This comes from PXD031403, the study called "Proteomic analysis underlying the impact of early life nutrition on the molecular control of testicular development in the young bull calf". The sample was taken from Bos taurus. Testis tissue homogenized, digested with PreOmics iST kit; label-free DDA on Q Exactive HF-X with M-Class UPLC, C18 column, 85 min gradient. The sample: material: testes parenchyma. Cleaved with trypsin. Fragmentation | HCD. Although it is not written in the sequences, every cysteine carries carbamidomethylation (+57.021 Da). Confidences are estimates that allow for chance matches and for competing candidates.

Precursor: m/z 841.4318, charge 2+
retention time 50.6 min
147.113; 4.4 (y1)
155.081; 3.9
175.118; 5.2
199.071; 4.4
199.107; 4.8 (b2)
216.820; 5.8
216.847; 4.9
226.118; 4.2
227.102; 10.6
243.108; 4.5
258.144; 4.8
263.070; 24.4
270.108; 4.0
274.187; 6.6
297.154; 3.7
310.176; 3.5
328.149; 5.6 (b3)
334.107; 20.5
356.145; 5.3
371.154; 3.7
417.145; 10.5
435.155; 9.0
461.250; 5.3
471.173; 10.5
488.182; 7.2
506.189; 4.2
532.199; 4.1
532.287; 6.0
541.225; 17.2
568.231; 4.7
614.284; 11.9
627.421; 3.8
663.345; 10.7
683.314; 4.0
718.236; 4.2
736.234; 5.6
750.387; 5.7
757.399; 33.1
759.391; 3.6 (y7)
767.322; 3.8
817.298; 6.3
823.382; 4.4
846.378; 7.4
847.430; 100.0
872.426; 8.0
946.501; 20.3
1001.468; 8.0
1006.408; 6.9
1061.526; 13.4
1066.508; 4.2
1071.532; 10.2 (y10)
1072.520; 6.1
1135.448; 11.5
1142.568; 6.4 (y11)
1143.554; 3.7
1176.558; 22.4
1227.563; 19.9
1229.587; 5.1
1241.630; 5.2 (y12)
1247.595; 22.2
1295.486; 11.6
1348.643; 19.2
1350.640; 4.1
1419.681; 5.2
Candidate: TPEIVAPQSAHAAFDK, probability 0.90
Mods: none
Molecular formula: C75H116N20O24
Mass error: +1.1 ppm
Intensity explained: 6%
Bonds covered: 7 of 15
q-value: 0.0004
Protein match: sphinganine-1-phosphate aldolase (SGPL1, A0A3Q1LM94)
Location: 262-277
Protein's organism: Bos taurus
Probably mixed in: GPVYHEYCECPEEDPQAWQK/3 at m/z 841.35, with 155.08 (b2), 461.25 (y3), 532.29 (y4), 683.31 (b6), 757.40 (y6), 846.38 (b7), 872.43 (y7), 1001.47 (y8), 1006.41 (b8), 1135.45 (b9), 1227.56 (y10), 1295.49 (b10)